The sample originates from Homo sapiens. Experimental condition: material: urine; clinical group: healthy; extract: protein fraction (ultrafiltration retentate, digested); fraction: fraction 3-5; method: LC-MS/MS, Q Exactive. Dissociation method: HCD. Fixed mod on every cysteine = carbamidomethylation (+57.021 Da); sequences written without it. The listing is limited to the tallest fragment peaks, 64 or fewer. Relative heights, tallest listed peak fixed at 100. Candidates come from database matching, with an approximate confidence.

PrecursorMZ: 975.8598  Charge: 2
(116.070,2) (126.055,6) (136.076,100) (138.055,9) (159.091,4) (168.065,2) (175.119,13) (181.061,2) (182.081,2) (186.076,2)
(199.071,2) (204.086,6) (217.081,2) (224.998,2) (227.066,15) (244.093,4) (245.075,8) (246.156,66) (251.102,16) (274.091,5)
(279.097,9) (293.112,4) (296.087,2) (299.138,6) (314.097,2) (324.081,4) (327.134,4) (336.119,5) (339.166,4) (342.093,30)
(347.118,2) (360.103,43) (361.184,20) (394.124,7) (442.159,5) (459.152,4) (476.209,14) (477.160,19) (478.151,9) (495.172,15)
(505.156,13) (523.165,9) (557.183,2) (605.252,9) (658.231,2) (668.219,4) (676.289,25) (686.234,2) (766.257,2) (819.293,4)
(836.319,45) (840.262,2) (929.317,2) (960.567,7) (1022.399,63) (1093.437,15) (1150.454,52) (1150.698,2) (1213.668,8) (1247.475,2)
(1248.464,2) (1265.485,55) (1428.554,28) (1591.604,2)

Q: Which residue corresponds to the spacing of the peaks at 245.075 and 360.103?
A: For a gap of 115.028, the match is aspartate (D), with residue mass 115.027.

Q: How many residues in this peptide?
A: Length: 16 residues.

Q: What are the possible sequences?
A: EDDYYDGAWCAEDDAR 99%

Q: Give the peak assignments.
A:
- 175.119: y1
- 246.156: y2
- 361.184: y3
- 476.209: y4
- 605.252: y5
- 676.289: y6
- 836.319: y7
- 1022.399: y8
- 1093.437: y9
- 1150.454: y10
- 1265.485: y11
- 1428.554: y12
- 1591.604: y13
- 245.075: b2
- 360.103: b3
- 523.165: b4
- 686.234: b5
- 929.317: b8
- 819.293: y7-NH3
- 1247.475: y11-H2O
- 1248.464: y11-NH3
- 227.066: b2-H2O
- 342.093: b3-H2O
- 505.156: b4-H2O
- 668.219: b5-H2O
- 840.262: b7-H2O
- 217.081: a2
- 495.172: a4
- 658.231: a5
- 244.093: internal DGA
- 251.102: internal DY-CO
- 279.097: internal DY
- 299.138: internal YY-CO
- 327.134: internal YY
- 336.119: internal YDG
- 347.118: internal WC
- 394.124: internal DDY
- 442.159: internal DYY
- 557.183: internal DDYY
- 136.076: imm(Y)
- 159.091: imm(W)

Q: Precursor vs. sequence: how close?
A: The calculated m/z comes out at 975.8578, for an error of +2.1 ppm.

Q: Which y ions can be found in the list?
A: y1, y2, y3, y4, y5, y6, y7, y8, y9, y10, y11, y12 and y13.

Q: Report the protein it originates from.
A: Adipocyte enhancer-binding protein 1 (AEBP1, Q8IUX7), residues 425 to 440.